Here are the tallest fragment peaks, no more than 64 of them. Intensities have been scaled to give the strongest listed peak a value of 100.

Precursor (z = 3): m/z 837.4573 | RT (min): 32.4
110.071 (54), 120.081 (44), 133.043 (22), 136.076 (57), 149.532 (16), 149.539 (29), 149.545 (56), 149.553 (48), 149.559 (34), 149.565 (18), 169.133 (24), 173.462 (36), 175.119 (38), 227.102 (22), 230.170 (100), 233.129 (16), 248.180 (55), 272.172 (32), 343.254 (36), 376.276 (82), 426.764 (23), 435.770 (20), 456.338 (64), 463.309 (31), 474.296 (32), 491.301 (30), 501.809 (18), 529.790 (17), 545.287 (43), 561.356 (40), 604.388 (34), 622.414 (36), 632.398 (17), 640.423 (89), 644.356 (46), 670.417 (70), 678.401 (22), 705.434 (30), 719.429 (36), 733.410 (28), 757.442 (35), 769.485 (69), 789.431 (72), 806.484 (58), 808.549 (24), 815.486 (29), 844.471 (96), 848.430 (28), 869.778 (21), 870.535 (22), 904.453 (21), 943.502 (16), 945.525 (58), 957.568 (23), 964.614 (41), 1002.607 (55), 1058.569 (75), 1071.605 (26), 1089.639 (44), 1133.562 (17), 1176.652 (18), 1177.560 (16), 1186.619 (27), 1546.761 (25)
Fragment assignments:
whole tag 230.17
y7 844.47
b4 640.42
b2 456.34
y5 644.36
y4 545.29
y1 175.12
b1 343.25
b4-H2O 622.41
y6 757.44
y2 272.17
y10 1186.62
y9 1071.61
y14 1546.76
imm(C(cam)) 133.04
Hits:
- (tmt)-ILPSPVQGSSEDNLSLVC(cam)LPR - almost certain
Mass error: +3.5 ppm
Intensity explained: 29%
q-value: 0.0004
Species: Homo sapiens
Order not shown by the fragments: P3-S4, P5-Q7, G8-E11, N13-L14, C18-L19

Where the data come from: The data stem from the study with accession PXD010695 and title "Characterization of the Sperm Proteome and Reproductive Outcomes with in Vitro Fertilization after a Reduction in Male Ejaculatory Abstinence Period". The sample under study is from Homo sapiens. Experimental condition: material: sperm from semen; clinical group: normal. Proteins were subjected to digestion with trypsin. Precursors were fragmented using HCD; instrument: Orbitrap Fusion.